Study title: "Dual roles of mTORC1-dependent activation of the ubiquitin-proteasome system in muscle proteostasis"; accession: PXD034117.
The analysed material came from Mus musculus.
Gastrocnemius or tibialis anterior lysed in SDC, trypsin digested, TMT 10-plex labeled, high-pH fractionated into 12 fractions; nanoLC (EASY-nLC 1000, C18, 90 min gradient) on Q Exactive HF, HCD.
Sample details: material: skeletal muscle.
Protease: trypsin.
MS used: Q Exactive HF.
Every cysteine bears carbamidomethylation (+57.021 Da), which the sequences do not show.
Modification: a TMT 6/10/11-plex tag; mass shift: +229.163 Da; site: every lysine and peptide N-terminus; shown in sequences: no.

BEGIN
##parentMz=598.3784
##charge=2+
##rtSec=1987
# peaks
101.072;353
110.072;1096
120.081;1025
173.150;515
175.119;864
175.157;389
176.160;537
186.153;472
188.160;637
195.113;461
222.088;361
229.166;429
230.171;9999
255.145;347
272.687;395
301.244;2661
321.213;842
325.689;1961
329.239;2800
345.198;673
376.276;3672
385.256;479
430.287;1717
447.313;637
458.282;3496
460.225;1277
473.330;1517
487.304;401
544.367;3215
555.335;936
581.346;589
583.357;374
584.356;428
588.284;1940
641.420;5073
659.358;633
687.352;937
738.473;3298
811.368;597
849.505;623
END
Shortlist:
* VEPPPAK (0.99)
PTMs: only the fixed ones | Intensity explained: 67% | Neutral mass: 1194.742 Da
Fragment annotation:
ion	m/z
y1	376.28
y2	447.31
y3	544.37
y4	641.42
y4²⁺	321.21
y5	738.47
b1	329.24
b2	458.28
b3	555.34
y6-H2O	849.51
a1	301.24
a2	430.29
internal-PP	195.11
tag ion	230.17